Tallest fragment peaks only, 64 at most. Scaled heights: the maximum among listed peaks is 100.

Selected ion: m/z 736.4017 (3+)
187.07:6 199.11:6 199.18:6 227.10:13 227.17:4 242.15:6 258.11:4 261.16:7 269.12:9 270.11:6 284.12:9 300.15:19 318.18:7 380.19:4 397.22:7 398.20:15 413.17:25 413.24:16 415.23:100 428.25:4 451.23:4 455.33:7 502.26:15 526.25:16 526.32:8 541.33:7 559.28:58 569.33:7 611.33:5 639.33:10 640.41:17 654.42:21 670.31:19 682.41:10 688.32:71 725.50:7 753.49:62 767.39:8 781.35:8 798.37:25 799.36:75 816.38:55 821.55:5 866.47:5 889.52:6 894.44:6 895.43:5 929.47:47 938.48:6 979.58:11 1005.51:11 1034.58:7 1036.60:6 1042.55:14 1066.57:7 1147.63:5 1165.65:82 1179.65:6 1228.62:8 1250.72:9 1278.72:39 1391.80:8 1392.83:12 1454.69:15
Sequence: VKIGELLPEGELLQEGSPGNK
Probability correct: 0.99
Mods: none; Calculated monoisotopic mass: 2206.1845 Da; Precursor error: -0.6 ppm; Bonds covered: 12 of 20; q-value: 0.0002; Protein match: Thioredoxin domain-containing protein (SMACR_05911, A0A8S9A200); Residues: 31-51; Taxon: Sordaria macrospora; Precursor neutral mass: 2206.183 Da; Specificity: one end was not made by the enzyme; Order not shown by the fragments: V1-L7, P8-E9, N20-K21
Labelled peaks: 261.16 = y2, 318.18 = y3, 415.23 = y4, 502.26 = y5, 559.28 = y6, 688.32 = y7, 816.38 = y8, 929.47 = y9, 1042.55 = y10, 1228.62 = y12, 1454.69 = y14, 753.49 = b7, 979.58 = b9, 1036.60 = b10, 1165.65 = b11, 1278.72 = b12, 1391.80 = b13, 397.22 = y4-H2O, 398.20 = y4-NH3, 670.31 = y7-H2O, 798.37 = y8-H2O, 799.36 = y8-NH3, 1147.63 = b11-H2O, 187.07 = int. GE, 199.11 = int. PE-CO, 199.18 = int. LL-CO, 227.10 = int. PE, 227.17 = int. LL, 242.15 = int. LQ, 258.11 = int. QE, 269.12 = int. PGN, 284.12 = int. PEG, 300.15 = int. IGE, 413.17 = int. PEGE, 413.24 = int. IGEL, 428.25 = int. KIGE, 526.25 = int. PEGEL, 639.33 = int. PEGELL

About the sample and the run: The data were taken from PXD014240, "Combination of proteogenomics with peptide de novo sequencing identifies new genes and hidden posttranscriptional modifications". Sampled organism(s): Sordaria macrospora. The sample: strain: R19027 (wild type); genotype: wild type; genome: PRJNA391581; material: mycelium; time: 7 days; medium: BMM liquid medium; method: trypsin digestion, pH 8. Digestion was done with trypsin.